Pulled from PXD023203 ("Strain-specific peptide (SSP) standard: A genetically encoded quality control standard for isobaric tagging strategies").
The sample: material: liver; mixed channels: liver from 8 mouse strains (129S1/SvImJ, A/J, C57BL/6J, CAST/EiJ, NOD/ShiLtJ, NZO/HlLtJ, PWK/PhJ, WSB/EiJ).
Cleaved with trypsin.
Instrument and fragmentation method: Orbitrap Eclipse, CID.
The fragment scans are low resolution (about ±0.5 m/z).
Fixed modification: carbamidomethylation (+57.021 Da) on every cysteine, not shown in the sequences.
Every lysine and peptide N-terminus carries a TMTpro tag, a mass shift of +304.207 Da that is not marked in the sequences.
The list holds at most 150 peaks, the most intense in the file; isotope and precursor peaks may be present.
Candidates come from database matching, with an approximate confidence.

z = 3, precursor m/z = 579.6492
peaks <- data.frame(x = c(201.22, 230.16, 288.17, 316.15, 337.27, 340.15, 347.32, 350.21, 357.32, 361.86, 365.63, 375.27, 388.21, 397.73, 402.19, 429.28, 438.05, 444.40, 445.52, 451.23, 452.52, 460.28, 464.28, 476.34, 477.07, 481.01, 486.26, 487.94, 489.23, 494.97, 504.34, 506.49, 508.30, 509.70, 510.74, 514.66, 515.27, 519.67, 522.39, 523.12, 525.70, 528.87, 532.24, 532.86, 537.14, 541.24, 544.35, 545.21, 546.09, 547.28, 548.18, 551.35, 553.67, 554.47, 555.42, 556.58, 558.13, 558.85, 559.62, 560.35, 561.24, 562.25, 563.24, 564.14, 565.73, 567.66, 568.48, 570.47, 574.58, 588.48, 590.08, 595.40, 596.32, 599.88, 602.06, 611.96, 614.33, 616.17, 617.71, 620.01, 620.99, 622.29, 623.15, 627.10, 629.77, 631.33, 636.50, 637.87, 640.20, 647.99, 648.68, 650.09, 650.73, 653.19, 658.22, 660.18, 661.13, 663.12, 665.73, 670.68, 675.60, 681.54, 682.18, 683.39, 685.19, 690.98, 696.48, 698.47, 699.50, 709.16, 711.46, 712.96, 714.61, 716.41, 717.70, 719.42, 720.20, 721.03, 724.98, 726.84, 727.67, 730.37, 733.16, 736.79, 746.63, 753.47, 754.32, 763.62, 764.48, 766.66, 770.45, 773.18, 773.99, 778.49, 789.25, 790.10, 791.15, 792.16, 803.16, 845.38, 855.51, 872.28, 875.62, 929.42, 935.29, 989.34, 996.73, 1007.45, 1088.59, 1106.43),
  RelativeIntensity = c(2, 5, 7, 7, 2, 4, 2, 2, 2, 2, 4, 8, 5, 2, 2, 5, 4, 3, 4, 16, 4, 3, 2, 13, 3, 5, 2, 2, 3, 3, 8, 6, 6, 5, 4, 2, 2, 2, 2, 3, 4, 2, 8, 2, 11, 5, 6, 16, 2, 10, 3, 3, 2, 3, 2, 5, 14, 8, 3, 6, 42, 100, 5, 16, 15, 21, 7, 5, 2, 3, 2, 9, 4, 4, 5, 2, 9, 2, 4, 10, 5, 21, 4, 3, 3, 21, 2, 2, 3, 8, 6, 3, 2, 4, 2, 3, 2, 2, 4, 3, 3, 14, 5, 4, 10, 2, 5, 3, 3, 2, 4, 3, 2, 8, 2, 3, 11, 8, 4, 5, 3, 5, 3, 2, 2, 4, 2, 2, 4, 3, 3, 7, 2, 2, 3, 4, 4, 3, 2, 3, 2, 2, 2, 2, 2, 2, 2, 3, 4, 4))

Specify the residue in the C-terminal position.
That is arginine (R).

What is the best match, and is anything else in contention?
#1 NLVVDDETATSLR, firm, 99%

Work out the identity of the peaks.
y2 (288.17), y4 (476.34), y5 (547.28), y9 (1007.45), y10 (1106.43), b2 (532.24), b4 (730.37), b5 (845.38), b3-17 (614.33), b9-18^2+ (622.29), y9^2+ or a2 (504.34), b3 or b9^2+ (631.33), y5 iso1 (548.18)